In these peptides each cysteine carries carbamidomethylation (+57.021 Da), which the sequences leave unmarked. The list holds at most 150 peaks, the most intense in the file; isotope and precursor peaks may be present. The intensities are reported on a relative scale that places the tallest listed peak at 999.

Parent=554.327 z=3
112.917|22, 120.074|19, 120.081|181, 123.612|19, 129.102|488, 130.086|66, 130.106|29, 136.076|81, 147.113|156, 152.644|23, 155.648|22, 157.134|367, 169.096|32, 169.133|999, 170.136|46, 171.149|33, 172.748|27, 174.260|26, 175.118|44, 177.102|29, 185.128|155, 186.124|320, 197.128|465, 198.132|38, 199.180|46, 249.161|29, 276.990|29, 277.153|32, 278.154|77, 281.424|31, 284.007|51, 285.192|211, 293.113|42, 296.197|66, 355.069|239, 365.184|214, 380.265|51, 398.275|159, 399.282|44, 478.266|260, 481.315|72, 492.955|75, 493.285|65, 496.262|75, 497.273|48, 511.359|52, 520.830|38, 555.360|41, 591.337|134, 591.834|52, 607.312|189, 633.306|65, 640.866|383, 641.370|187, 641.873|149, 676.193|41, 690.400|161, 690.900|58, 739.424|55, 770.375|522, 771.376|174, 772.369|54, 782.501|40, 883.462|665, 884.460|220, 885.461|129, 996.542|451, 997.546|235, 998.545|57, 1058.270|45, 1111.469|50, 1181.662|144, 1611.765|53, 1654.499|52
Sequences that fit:
1. LAPVVGKILYELSMK - 99%
Formula: C78H133N17O20S
Backbone bonds with an ion: 12 of 14
From protein: Peroxisomal sarcosine oxidase (PIPOX, Q9P0Z9)
Residues: 353-367
Observed mass: 1659.959 Da
Order not fixed by the main ion series: L1-A2, G6-K7
Explained peaks:
m/z 129.102: y1-H2O
m/z 130.086: y1-NH3
m/z 130.106: y1-H2O+i
m/z 136.076: immonium Y
m/z 147.113: y1
m/z 157.134: a2
m/z 169.096: int AP
m/z 169.133: int PV-CO
m/z 170.136: int PV-CO+i
m/z 185.128: b2
m/z 186.124: int GK
m/z 197.128: int PV
m/z 198.132: int PV+i
m/z 249.161: int LY-CO
m/z 277.153: int LY
m/z 278.154: y2
m/z 285.192: int VGK
m/z 293.113: int YE
m/z 296.197: int PVV
m/z 365.184: y3
m/z 398.275: int VGKI
m/z 399.282: int VGKI+i
m/z 478.266: y4
m/z 481.315: int PVVGK
m/z 492.955: y13^3
m/z 493.285: y13^3+i
m/z 591.337: y10^2
m/z 591.834: y10^2+i
m/z 607.312: y5
m/z 640.866: y11^2
m/z 641.370: y11^2+i
m/z 641.873: y11^2+2i
m/z 690.400: y12^2
m/z 690.900: y12^2+i
m/z 770.375: y6
m/z 771.376: y6+i
m/z 883.462: y7
m/z 884.460: y7+i
m/z 885.461: y7+2i
m/z 996.542: y8
m/z 997.546: y8+i
m/z 998.545: y8+2i
m/z 1181.662: y10

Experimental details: The sample is from Homo sapiens. For digestion, trypsin was used. Fragmentation: HCD.